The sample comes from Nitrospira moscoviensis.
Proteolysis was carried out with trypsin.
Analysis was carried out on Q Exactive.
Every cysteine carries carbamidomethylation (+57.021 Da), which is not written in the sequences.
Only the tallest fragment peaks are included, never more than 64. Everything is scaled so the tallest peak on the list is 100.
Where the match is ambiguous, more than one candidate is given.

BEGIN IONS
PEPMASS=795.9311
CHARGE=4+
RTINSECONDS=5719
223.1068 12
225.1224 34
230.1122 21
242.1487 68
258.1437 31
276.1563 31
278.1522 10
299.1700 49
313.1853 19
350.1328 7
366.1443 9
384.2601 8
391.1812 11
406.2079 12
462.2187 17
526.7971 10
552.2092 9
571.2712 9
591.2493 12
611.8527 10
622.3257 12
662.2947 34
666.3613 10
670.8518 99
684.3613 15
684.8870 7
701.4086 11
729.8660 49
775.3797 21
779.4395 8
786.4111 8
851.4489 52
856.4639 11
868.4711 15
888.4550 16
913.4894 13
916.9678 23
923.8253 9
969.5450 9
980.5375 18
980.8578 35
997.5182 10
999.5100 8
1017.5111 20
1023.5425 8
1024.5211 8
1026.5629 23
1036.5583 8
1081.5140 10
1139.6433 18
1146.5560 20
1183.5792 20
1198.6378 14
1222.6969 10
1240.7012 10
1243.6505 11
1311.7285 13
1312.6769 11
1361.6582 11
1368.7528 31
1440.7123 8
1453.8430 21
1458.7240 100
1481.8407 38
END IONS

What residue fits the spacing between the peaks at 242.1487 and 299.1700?
A difference of 57.0213 is observed; it matches glycine (G), residue mass 57.0215.

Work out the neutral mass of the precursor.
3179.695 Da, calculated as (m/z − 1.00728) × 4.

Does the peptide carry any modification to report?
Modifications to report: none.

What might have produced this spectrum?
LQGIFQVRPDILTQIPSKEELLAEADEK
ID confidence: very likely

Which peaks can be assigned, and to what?
225.1224 is b2-NH3+, 230.1122 is internal TQ, 242.1487 is b2+, 258.1437 is y2-H2O+, 276.1563 is y2+, 299.1700 is b3+, 313.1853 is internal PSK, 391.1812 is y3+, 462.2187 is y4+, 571.2712 is internal PSKEE, 662.2947 is y6+, 729.8660 is y13++, 775.3797 is y7+, 786.4111 is y14++, 888.4550 is y8+, 923.8253 is y24+++, 980.5375 is y26+++, 999.5100 is y9-H2O+, 1017.5111 is y9+, 1146.5560 is y10+, 1361.6582 is y12+, 1440.7123 is y13-H2O+, 1453.8430 is a13+, 1458.7240 is y13+, 1481.8407 is b13+

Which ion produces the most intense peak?
m/z 1458.7240 is assigned as y13+, that is, the last 13 residues (PSKEELLAEADEK), charge 1+.